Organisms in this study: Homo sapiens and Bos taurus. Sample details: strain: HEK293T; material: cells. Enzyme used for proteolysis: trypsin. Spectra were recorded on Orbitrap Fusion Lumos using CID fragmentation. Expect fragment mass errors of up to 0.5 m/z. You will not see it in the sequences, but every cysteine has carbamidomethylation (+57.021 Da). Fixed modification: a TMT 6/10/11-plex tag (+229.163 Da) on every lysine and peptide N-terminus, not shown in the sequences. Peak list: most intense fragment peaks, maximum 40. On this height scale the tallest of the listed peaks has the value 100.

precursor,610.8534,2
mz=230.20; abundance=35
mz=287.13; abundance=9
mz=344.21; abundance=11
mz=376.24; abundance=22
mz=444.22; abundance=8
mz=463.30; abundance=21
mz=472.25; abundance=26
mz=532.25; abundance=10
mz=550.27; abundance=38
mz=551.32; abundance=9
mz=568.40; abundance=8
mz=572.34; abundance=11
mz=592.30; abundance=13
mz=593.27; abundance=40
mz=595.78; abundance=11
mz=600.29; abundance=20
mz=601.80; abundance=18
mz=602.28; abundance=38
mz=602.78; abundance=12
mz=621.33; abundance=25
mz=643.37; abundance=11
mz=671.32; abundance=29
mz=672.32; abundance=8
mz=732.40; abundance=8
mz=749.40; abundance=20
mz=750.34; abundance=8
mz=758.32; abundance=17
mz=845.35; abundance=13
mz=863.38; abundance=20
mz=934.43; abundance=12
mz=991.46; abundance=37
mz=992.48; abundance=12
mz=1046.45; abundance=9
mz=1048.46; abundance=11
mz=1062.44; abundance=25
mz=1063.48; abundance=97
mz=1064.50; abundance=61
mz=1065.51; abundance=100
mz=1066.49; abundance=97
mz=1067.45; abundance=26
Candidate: GGQQASSK - 99%
Modifications: only the fixed ones
Chemical formula: C45[13C]8H91N13[15N]2O17
Monoisotopic mass: 1219.6926 Da
Precursor error: -0.3 ppm
Share of listed intensity explained: 37%
Protein: Transcriptional repressor p66-alpha (GATAD2A, Q86YP4)
Species: Homo sapiens
Precursor neutral mass: 1219.692 Da
Residues whose order the peaks leave open: none
Peaks accounted for:
precursor-H2O^2 602.28
y3 550.27
b5 671.32
b3 472.25
y4 621.33
y1 376.24
y2 463.30
y5 749.40
b4 600.29
b6 758.32
b7 845.35
y7 934.43
a5 643.37
a4 572.34
b2 344.21
y3-H2O 532.25
b1 287.13
y3+i 551.32
a3 444.22
b5+i 672.32
y5-NH3 732.40
y5+i 750.34